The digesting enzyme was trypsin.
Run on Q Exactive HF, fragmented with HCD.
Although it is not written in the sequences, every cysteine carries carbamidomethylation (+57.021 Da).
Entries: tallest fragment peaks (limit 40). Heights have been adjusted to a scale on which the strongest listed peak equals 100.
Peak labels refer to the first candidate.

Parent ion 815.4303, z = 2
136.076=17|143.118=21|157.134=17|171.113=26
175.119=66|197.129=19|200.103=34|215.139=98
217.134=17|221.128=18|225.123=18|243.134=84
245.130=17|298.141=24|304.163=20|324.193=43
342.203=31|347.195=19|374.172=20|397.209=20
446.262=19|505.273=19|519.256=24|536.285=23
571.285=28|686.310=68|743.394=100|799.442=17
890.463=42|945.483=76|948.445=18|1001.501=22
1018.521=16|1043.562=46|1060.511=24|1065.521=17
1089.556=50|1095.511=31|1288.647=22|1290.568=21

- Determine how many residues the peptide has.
  15 amino acid residues.

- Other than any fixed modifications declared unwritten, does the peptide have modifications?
  No, none.

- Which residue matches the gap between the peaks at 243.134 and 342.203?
  The peaks are 99.069 apart, matching valine (V) with residue mass 99.068.

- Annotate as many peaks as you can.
  internal-VA-CO 143.12, internal-VA 171.11, internal-AQ 200.10, a2 215.14, internal-FP-CO 217.13, b2-H2O 225.12, b2 243.13, internal-FP 245.13, internal-PAE 298.14, b3-H2O 324.19, b3 342.20, y3 347.20, internal-PAEV 397.21, y4 446.26, y7 743.39, y8 890.46, y9-NH3 1001.50, y9 1018.52, y10 1089.56, y12 1288.65

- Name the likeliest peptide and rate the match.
  EIVAQAQFPAEVAEK, probability 99%
Likely interfering peptide: ALRDDDYVFPTYR/2 at m/z 815.89, with y1 175.12, y4 536.29, b5 571.29, b6 686.31, y7 945.48, b8 948.45, y8 1060.51, b9 1095.51, y10 1290.57